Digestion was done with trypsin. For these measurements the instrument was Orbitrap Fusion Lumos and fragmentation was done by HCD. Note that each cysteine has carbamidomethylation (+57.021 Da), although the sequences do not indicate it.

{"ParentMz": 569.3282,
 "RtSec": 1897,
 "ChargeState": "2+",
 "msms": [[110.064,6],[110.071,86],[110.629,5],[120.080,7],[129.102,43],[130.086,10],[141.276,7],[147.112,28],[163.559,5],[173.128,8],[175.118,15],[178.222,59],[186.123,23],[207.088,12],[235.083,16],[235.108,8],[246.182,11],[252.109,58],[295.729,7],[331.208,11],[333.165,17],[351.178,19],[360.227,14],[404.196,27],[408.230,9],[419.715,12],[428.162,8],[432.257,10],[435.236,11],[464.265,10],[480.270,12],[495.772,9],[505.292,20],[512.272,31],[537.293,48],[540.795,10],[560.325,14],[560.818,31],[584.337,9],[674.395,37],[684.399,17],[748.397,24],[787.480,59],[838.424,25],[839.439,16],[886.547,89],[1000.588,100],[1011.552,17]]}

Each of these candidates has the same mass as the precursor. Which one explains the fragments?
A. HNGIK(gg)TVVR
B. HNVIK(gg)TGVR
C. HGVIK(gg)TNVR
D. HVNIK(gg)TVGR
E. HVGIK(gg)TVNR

B

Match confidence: confident, 99%
Fragment annotation: immonium H = 110.071, y1 = 175.118, b2-NH3 = 235.083, b2 = 252.109, y3 = 331.208, b3-H2O = 333.165, b3 = 351.178, y4 = 432.257, b4 = 464.265, prec-H2O++ = 560.325, prec-NH3++ = 560.818, y5 = 674.395, y6 = 787.480, y7 = 886.547, y8 = 1000.588